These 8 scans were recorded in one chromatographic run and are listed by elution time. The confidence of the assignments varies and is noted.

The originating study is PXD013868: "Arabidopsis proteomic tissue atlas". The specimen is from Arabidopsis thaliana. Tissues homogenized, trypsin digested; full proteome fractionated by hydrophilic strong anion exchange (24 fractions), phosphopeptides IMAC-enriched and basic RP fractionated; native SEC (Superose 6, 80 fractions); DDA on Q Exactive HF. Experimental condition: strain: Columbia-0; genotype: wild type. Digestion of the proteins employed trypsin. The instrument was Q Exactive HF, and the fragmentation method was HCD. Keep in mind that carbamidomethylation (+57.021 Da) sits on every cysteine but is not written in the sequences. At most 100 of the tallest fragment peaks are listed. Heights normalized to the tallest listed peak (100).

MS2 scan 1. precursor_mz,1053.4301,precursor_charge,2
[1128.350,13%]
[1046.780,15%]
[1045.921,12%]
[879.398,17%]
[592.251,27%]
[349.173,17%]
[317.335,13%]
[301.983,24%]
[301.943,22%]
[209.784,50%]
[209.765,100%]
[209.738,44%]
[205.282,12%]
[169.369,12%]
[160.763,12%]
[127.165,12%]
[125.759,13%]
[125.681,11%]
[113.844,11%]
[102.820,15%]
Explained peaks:
349.173  y3
592.251  y5
879.398  y8
Best match: STSETNEEEAM(+15.99)SSINEDSK at M+2
P(correct): 0.55

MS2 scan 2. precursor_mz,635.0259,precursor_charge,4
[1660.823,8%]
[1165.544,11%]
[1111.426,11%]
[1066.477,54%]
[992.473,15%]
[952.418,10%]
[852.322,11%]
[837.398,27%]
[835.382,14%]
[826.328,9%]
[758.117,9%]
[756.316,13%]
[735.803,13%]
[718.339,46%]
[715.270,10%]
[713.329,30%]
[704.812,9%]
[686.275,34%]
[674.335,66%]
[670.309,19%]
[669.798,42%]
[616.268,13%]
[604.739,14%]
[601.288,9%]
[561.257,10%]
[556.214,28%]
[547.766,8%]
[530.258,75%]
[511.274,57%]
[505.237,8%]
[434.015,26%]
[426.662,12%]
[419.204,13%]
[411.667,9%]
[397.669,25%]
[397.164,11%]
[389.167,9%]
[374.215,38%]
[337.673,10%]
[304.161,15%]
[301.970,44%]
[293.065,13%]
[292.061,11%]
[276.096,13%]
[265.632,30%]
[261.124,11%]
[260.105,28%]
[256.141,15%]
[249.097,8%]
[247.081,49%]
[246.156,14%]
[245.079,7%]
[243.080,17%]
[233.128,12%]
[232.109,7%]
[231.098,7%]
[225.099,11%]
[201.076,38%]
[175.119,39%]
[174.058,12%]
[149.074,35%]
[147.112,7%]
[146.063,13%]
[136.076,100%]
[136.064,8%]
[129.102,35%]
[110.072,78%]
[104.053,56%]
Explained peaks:
104.053  immonium M
110.072  immonium H
136.076  immonium Y
175.119  y1
225.099  int(HS)
232.109  a2
233.128  int(PY-CO)
243.080  b2-NH3
246.156  y2
256.141  y4 2+
260.105  b2
261.124  int(PY)
337.673  y5 2+
374.215  y3
397.164  b3
411.667  b7 2+
419.204  y6 2+
511.274  y4
556.214  b10 2+
604.739  b11 2+
674.335  y5
686.275  b12 2+
704.812  y11-NH3 2+
713.329  y11 2+
735.803  b13 2+
837.398  y6
952.418  y7
1066.477  y8
1111.426  b10
1165.544  y9
Best match: MQHSNSHSSDPYVNDYYHQAR at M+1
P(correct): 0.99
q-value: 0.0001
Stretches of unproven order: M1-Q2, S4-H7, S8-D10

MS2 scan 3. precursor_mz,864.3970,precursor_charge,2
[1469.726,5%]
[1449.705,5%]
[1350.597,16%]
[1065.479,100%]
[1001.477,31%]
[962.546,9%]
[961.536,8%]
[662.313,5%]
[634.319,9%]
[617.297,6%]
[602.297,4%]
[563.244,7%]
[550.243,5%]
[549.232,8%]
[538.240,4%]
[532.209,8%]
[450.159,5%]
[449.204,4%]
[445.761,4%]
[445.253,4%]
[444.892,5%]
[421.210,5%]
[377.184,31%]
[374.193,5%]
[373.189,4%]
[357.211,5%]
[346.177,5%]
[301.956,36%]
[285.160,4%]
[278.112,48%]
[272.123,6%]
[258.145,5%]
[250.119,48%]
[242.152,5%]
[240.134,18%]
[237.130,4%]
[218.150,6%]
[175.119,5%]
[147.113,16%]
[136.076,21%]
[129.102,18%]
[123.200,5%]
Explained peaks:
129.102  y1-H2O
136.076  immonium Y
147.113  y1
250.119  a2
272.123  int(VDG)
278.112  b2
357.211  y3-H2O
377.184  b3
532.209  b5-NH3
549.232  b5
634.319  a6
662.313  b6
1001.477  y9-CH4SO
1065.479  y9
1350.597  y12
1449.705  y13
Best match: NYVDGIPTETDM(+15.99)EVK at M+1
P(correct): 0.80

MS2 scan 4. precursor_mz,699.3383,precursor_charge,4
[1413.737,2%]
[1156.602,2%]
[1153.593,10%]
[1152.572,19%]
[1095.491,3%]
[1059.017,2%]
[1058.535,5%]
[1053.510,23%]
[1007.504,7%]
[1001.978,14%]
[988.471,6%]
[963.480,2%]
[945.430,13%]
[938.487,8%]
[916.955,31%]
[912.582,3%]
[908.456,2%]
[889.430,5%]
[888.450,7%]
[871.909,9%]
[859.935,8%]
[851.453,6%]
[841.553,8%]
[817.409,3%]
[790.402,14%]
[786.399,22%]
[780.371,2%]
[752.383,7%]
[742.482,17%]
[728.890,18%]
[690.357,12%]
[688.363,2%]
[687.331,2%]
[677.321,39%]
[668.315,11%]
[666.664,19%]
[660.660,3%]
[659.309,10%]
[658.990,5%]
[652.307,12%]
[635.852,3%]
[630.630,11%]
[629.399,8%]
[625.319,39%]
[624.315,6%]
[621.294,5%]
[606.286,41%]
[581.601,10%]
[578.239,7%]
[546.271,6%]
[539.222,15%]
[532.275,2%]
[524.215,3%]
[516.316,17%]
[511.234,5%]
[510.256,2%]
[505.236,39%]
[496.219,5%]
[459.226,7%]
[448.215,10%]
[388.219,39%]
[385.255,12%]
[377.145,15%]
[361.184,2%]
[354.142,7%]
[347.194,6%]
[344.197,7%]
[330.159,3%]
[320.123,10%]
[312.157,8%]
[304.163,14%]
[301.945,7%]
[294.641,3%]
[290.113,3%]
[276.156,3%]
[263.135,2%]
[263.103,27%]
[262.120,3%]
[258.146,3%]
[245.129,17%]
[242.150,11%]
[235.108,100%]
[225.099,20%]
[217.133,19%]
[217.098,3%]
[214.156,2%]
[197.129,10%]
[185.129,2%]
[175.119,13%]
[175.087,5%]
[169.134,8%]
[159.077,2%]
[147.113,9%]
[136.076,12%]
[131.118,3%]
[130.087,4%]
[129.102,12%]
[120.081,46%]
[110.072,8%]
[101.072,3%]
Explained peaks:
101.072  immonium Q
110.072  immonium H
120.081  immonium F
175.119  y1
225.099  b2
294.641  y6-H2O 2+
330.159  y7-H2O 2+
354.142  b3
361.184  y3
448.215  y4
505.236  y5
511.234  int(PHEF)
539.222  b5
581.601  b15 3+
606.286  y6
624.315  a6
625.319  a6 M+1
630.630  b16 3+
652.307  b6
659.309  y7-H2O
668.315  b17 3+
677.321  y7
780.371  b7
790.402  y8
871.909  b15 2+
945.430  b16 2+
963.480  y17 2+
1001.978  b17 2+
1058.535  b18 2+
1095.491  b10
1413.737  y13
Best match: SHEGQIQSLDFHPHEFLLATGSADR at M+2
P(correct): 0.99
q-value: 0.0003
Stretches of unproven order: S1-H2, G4-Q5, L9-D10, F11-H12, P13-E15, A23-D24

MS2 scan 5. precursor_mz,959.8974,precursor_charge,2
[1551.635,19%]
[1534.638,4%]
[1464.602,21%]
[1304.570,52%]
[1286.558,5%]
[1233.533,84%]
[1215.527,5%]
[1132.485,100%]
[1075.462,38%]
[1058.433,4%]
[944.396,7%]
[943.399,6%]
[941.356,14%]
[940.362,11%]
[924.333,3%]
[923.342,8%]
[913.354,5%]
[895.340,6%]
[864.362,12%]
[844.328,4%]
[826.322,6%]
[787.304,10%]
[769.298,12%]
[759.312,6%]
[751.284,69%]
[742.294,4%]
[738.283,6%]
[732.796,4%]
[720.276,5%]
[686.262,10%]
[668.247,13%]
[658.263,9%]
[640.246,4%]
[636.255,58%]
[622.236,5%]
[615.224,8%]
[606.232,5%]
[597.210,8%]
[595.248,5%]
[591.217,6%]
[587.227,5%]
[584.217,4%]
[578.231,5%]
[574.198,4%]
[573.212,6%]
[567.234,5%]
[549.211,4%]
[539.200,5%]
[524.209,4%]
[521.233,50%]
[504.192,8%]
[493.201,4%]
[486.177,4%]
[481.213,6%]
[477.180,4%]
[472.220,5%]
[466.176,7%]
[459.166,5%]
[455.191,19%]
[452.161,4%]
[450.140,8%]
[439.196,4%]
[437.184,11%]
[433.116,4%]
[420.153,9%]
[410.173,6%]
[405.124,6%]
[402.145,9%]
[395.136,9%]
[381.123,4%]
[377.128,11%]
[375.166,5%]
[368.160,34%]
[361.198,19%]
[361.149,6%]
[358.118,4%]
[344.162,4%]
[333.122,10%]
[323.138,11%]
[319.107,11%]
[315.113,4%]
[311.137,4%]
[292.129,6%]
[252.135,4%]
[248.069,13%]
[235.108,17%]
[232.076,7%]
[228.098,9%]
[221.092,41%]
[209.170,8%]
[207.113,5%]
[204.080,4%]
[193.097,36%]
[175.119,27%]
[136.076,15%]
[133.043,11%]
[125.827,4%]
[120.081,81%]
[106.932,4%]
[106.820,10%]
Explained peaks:
120.081  immonium F
133.043  immonium C(cam)
136.076  immonium Y
175.119  y1
193.097  a2
204.080  int(CA-CO)
207.113  int(FS-CO)
221.092  b2
232.076  int(CA)
235.108  int(FS)
248.069  int(SC)
311.137  int(YF)
315.113  int(CAT-H2O)
319.107  int(SCA)
333.122  int(CAT)
361.198  y2
368.160  b3
377.128  int(FSC-H2O)
395.136  int(FSC)
420.153  int(SCAT)
437.184  b4-H2O
455.191  b4
466.176  int(FSCA)
521.233  y3
587.227  a5
597.210  b5-H2O
615.224  b5
636.255  y4
658.263  a6
668.247  b6-H2O
686.262  b6
751.284  y5
759.312  a7
769.298  b7-H2O
787.304  b7
826.322  b8-H2O
844.328  b8
864.362  y6
940.362  b9-H2O
944.396  y7-NH3
1058.433  y8-NH3
1075.462  y8
1132.485  y9
1215.527  y10-H2O
1233.533  y10
1286.558  y11-H2O
1304.570  y11
1464.602  y12
1551.635  y13
Best match: GYFSCATGNPIDDCWR
P(correct): 0.99
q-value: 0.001
Stretches of unproven order: G1-Y2, N9-P10

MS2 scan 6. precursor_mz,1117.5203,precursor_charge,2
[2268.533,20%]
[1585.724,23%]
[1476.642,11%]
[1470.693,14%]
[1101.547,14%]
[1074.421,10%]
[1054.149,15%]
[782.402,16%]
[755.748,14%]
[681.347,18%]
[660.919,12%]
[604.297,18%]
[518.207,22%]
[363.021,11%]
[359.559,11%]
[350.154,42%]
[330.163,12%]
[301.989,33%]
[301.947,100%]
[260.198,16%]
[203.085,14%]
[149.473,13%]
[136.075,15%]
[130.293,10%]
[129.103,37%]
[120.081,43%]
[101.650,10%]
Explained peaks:
120.081  immonium F
129.103  y1-H2O
136.075  immonium Y
203.085  b2
260.198  y2
350.154  b3
518.207  b5-NH3
681.347  y5
782.402  y6
1470.693  y13
1585.724  y14
Best match: AMFANIDTDNSGTITYEELK at M+1
P(correct): 0.90
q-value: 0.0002
Stretches of unproven order: A1-M2, A4-I6, T8-I14, Y16-E18, L19-K20

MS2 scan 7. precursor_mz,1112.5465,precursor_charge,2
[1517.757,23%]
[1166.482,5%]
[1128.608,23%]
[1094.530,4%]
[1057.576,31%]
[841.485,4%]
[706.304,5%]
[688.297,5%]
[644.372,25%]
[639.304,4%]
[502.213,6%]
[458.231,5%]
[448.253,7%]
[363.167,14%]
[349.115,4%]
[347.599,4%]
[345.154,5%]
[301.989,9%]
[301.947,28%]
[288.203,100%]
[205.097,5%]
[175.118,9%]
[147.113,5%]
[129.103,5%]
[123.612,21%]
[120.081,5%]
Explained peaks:
120.081  immonium F
129.103  y1-H2O
147.113  y1
205.097  b2
345.154  b4-H2O
363.167  b4
688.297  b7-H2O
706.304  b7
1057.576  y9
1128.608  y10
1517.757  y13
Best match: GFTGIDDPYEAPVNCEVVLK at M+1
P(correct): 0.90
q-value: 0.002
Taxon: Arabidopsis thaliana
Stretches of unproven order: G1-F2, T3-G4, I5-D7, P8-E10, P12-L19

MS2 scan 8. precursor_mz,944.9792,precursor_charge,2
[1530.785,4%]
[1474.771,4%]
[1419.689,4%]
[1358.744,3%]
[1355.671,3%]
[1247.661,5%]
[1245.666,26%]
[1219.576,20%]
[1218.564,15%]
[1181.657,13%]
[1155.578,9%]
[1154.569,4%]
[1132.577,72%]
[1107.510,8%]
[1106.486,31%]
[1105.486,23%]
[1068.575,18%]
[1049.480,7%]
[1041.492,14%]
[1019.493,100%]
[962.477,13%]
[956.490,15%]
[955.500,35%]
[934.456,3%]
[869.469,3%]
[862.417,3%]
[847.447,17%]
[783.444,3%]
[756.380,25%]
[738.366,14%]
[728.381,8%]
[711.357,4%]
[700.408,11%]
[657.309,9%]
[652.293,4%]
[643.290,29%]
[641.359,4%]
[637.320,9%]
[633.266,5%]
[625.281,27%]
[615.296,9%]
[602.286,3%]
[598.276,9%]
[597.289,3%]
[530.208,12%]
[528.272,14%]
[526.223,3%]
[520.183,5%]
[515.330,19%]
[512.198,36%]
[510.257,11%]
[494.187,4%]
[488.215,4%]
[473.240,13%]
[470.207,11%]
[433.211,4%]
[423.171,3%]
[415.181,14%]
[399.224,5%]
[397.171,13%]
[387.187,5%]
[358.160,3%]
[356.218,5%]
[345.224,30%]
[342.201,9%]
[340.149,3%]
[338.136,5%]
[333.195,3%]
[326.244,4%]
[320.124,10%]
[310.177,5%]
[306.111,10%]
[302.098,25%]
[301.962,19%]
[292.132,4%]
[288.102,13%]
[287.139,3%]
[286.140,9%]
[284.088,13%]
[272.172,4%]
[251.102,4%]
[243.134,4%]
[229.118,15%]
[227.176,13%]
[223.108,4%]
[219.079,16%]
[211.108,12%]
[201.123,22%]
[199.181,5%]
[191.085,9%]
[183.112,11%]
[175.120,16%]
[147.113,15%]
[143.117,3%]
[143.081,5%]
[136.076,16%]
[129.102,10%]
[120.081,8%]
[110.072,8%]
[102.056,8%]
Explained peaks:
102.056  a1
175.120  y1
199.181  int(LL-CO)
201.123  a2
211.108  b2-H2O
227.176  int(LL)
229.118  b2
284.088  int(EGD-H2O)
286.140  int(VEG)
302.098  int(EGD)
340.149  b3-H2O
342.201  int(DLL)
345.224  y3
358.160  b3
387.187  a4
397.171  b4-H2O
399.224  int(GDLL)
415.181  b4
510.257  y10 2+
512.198  b5-H2O
515.330  y5
530.208  b5
615.296  a6
625.281  b6-H2O
643.290  b6
700.408  y7
728.381  y14-H2O 2+
738.366  b7-H2O
756.380  b7
783.444  y8-CH4SO
847.447  y8
869.469  b8
955.500  y10-CH4SO
962.477  y9
1019.493  y10
1068.575  y11-CH4SO
1132.577  y11
1181.657  y12-CH4SO
1245.666  y12
1358.744  y13
1530.785  y15
Best match: EVEGDLLLGDM(+15.99)GQGLGLR at M+1
P(correct): 0.99
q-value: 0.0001
Stretches of unproven order: E1-V2, G12-Q13, G14-L15, G16-L17